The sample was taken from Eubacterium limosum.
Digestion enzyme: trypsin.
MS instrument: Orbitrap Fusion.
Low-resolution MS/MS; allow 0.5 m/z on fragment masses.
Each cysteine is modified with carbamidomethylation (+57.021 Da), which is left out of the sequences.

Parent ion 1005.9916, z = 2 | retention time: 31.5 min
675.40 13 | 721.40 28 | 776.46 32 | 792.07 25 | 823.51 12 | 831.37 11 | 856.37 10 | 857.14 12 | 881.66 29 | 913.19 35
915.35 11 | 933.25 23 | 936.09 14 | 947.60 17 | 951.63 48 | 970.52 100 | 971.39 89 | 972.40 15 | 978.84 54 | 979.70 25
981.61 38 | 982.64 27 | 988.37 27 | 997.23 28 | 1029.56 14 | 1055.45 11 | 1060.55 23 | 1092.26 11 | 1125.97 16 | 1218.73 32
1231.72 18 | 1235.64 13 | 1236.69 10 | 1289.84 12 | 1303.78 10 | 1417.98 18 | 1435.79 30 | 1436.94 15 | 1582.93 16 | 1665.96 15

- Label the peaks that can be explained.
  675.40 y(6)+, 776.46 y(7)+ +T, 1060.55 y(10)+ +GNI, 1218.73 y(12)+ +GT, 1435.79 y(14)+ +GC, 1582.93 y(15)+ +F, 792.07 y(15)++, 913.19 y(17)++ +LE, 951.63 b(9)+, 1235.64 b(12)+ +GNI, 1665.96 b(16)+, 997.23 prec-H2O++, 1236.69 b(12)+ isotope, 1436.94 y(14)+ isotope

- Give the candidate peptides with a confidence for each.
    SVLEFGCGTGNITSELAQK	99%

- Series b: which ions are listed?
  b9, b12 and b16.

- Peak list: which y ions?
  y6, y7, y10, y12, y14, y15 and y17.

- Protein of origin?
  SAM-dependent methyltransferase (B2M23_10385, A0AAC9W3I3), residues 38 to 56; it is shared, with other genes numbering 1.

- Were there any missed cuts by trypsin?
  None.